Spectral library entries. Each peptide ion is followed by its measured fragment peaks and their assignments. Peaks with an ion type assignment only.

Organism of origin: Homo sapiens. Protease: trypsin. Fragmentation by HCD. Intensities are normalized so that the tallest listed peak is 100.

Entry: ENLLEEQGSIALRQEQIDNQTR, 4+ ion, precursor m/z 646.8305
201.1233 19 int. SI
215.1398 23 int. LE-CO
226.0822 38 b2-H2O
240.0977 26 int. EQ-H2O
242.1491 12 int. QI
243.1340 26 int. LE
244.0937 61 b2
258.1079 14 int. EQ
339.1668 61 b3-H2O
357.1773 57 b3
452.2544 26 b4-H2O
470.2634 21 b4
501.2390 12 y4-NH3
518.2698 100 y4
599.3077 21 b5
633.2964 73 y5
700.8688 21 y11++
701.3739 27 y11++ iso1
728.3521 18 b6
736.3867 80 y12++
746.3797 36 y6
792.9307 30 y13++
836.4423 20 y14++
856.4319 13 y7-H2O
857.4086 14 y7-NH3
864.9537 38 y15++
874.4307 17 y7
Probability correct: 99%

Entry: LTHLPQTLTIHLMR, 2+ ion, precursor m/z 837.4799
110.0714 25 imm H
175.1190 2 y1
223.1549 12 int. HL-CO
226.1177 1 int. PQ
239.1129 1 int. TH
251.1494 14 int. HL
306.1573 3 y2
334.1864 23 b3-H2O
352.1973 62 b3
419.2382 2 y3
437.2870 14 a4
447.2729 3 b4-H2O
465.2805 13 b4
539.2739 1 y4-NH3
556.3023 6 y4
605.3422 3 y10++
669.3821 1 y5
770.4352 3 y6
883.5165 4 y7
904.5301 2 b8
984.5624 8 y8
1112.6298 2 y9
1192.6587 4 y10-NH3
1209.6753 100 y10
1322.7582 11 y11
Probability correct: 99%